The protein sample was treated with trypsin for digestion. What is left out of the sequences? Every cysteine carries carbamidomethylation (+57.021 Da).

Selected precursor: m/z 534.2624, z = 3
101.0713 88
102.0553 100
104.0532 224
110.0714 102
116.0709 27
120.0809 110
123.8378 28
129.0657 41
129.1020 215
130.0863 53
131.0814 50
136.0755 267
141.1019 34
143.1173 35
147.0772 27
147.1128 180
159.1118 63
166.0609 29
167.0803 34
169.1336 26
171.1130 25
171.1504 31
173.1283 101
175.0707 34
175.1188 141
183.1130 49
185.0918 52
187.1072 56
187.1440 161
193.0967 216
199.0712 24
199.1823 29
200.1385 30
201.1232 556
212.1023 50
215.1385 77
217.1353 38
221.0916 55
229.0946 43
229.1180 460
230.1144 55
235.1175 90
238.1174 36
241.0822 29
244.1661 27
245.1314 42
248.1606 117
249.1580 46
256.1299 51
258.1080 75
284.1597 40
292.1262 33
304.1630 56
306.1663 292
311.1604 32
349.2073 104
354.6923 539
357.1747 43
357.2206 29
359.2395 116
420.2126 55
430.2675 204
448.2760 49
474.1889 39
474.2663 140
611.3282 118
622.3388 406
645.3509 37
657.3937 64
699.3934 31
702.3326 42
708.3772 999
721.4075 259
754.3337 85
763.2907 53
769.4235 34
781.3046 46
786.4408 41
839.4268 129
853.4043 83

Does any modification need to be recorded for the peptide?
The answer is no.

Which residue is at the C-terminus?
K, lysine.

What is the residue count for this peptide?
Residues: 15.

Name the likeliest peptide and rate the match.
GYQETDSVVSSVTTK [0.99]

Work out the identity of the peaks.
101.0713 imm(Q), 102.0553 imm(E), 116.0709 y2-NH3²⁺, 129.1020 y1-H2O, 130.0863 y1-NH3, 136.0755 imm(Y), 147.1128 y1, 193.0967 a2, 221.0916 b2, 248.1606 y2, 349.2073 y3, 430.2675 y4-H2O, 448.2760 y4, 622.3388 y6, 721.4075 y7, 763.2907 b7-H2O, 781.3046 b7
Further peaks fit a co-eluting peptide: DLMPHDLAR, 2+, precursor 534.27. Ions: 175.1188 y1, 229.1180 b2, 359.2395 y3, 474.2663 y4, 611.3282 y5, 708.3772 y6